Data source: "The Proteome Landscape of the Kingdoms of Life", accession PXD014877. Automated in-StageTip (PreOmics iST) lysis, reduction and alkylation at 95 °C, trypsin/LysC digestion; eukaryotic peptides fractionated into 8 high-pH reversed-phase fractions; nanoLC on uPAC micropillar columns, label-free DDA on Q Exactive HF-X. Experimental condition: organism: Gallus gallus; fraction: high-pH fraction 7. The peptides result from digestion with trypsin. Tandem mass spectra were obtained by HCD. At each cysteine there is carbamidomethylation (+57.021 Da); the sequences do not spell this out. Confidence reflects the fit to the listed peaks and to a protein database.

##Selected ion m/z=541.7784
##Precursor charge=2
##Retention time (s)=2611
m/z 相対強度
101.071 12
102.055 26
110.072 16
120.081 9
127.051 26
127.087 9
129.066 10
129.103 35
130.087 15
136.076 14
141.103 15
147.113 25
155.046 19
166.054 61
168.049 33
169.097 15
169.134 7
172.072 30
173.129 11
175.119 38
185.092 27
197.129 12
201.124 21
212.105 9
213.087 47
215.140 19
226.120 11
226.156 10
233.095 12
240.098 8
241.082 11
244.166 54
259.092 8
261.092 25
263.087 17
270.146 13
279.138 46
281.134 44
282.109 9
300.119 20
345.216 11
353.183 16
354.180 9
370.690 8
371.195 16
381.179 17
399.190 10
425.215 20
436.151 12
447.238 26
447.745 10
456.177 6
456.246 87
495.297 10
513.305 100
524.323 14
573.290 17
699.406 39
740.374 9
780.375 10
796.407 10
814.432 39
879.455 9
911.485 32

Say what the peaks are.
y1-H2O = 129.103, y1-NH3 = 130.087, y1 = 147.113, b2-NH3 = 155.046, b2 = 172.072, y2-H2O = 226.156, y2 = 244.166, PAT internal = 270.146, PDS-H2O internal = 282.109, PDS internal = 300.119, y3 = 345.216, PDSV internal = 399.190, y9-H2O++ = 447.238, y9++ = 456.246, y5-H2O = 495.297, y5 = 513.305, y7 = 699.406, y8 = 814.432, y9 = 911.485

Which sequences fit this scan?
GNPDSVPATPK
Probability: 99%

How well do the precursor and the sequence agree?
theoretical_mz=541.7775; error=+1.7 ppm.